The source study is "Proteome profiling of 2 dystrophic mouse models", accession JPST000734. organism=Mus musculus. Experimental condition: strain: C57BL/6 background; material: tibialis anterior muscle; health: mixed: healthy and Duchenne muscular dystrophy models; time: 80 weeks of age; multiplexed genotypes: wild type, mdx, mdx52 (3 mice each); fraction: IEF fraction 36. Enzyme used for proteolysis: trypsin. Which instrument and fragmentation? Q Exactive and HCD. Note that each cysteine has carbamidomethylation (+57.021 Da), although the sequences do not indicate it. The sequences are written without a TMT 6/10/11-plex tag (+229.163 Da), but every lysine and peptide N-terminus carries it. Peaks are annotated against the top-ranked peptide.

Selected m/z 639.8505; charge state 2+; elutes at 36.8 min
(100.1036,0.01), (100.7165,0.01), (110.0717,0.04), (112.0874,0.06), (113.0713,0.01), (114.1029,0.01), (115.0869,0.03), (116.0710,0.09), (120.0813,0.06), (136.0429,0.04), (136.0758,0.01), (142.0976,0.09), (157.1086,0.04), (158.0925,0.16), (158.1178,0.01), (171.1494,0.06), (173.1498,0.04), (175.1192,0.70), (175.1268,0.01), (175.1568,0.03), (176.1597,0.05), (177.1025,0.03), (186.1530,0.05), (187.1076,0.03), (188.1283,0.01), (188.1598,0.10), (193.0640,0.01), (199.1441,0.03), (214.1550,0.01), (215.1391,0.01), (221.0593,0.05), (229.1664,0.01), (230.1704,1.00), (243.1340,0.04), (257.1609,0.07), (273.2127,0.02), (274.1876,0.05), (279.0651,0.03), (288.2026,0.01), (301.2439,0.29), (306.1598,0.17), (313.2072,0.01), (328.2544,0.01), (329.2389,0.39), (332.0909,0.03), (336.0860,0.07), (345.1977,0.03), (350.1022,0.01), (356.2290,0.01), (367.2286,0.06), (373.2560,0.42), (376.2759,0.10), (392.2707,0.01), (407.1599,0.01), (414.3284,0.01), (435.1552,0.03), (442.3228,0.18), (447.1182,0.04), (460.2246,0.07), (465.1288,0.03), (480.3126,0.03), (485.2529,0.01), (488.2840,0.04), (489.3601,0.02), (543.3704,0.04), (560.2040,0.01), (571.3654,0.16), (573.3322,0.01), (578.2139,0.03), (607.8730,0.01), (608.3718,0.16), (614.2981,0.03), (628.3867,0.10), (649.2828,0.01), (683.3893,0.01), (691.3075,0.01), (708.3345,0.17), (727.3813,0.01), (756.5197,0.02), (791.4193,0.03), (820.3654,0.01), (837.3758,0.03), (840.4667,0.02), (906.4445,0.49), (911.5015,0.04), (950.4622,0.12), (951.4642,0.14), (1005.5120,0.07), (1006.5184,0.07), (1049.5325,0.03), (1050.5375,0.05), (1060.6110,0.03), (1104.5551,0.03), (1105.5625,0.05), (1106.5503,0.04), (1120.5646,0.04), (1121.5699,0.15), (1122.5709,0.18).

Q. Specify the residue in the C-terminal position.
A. R, arginine.

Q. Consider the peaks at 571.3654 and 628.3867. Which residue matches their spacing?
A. The observed gap, 57.0213, agrees with the residue mass of glycine (G), 57.0215.

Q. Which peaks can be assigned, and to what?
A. 175.1192 -> y1 +R, 274.1876 -> y2 +V, 373.2560 -> y3 +V, 488.2840 -> y4 +D, 708.3345 -> y6 +GM(+31.99), 837.3758 -> y7 +E, 950.4622 -> y8 +L, 329.2389 -> b1 +V, 442.3228 -> b2 +L, 571.3654 -> b3 +E, 628.3867 -> b4 +G, 791.4193 -> b5 +M(+31.99), 906.4445 -> b6 +D, 1005.5120 -> b7 +V, 157.1086 -> y1-H2O, 158.0925 -> y1-NH3, 257.1609 -> y2-NH3, 356.2290 -> y3-NH3, 691.3075 -> y6-NH3, 301.2439 -> a1, 414.3284 -> a2, 543.3704 -> a3, 171.1494 -> int VV-CO, 193.0640 -> int GM(+31.99)-CO, 199.1441 -> int VV, 215.1391 -> int LE-CO, 221.0593 -> int GM(+31.99), 243.1340 -> int LE, 279.0651 -> int M(+31.99)D, 332.0909 -> int EGM(+31.99)-H2O, 336.0860 -> int GM(+31.99)D, 350.1022 -> int EGM(+31.99), 435.1552 -> int GM(+31.99)DV, 465.1288 -> int EGM(+31.99)D, 112.0874 -> imm(R-NH3), 230.1704 -> whole tag, 951.4642 -> y8 iso1, 1006.5184 -> b7 iso1

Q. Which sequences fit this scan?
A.
1) VLEGM(+31.99)DVVR (0.90)

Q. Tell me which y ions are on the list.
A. y1, y2, y3, y4, y6, y7 and y8.

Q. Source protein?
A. Peptidyl-prolyl cis-trans isomerase B (Ppib, P24369), residues 172 to 180.

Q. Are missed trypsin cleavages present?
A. The peptide contains none.

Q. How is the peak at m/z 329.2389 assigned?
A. Peak m/z 329.2389 -> b1: the first residue (V), charge 1+.